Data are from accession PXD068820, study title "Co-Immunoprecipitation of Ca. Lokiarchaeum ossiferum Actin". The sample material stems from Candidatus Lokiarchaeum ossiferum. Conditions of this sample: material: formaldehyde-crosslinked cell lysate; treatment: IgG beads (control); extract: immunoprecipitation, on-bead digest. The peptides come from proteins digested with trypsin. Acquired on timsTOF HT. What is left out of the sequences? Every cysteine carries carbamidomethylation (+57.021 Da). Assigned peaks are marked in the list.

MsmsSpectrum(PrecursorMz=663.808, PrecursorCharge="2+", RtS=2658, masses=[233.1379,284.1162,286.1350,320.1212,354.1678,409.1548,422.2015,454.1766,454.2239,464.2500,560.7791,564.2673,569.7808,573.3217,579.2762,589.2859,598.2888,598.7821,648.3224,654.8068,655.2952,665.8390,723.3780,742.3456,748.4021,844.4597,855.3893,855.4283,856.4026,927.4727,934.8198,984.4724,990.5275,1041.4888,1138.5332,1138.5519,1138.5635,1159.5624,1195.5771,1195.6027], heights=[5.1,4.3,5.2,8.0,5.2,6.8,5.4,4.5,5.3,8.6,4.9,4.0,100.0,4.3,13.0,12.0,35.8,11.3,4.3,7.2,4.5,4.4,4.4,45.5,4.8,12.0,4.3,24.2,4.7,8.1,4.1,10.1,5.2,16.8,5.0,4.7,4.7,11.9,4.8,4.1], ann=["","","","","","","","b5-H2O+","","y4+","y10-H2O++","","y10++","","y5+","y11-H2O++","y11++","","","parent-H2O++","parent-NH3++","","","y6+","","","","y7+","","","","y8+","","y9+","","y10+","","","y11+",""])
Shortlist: {"MGPGELYDSMVK": "99%"}
Protein: 3-ketoacyl-CoA thiolase (NEF87_002392, A0ABY6HTA3); Protein's organism: Candidatus Lokiarchaeum; Measured neutral mass: 1325.601 Da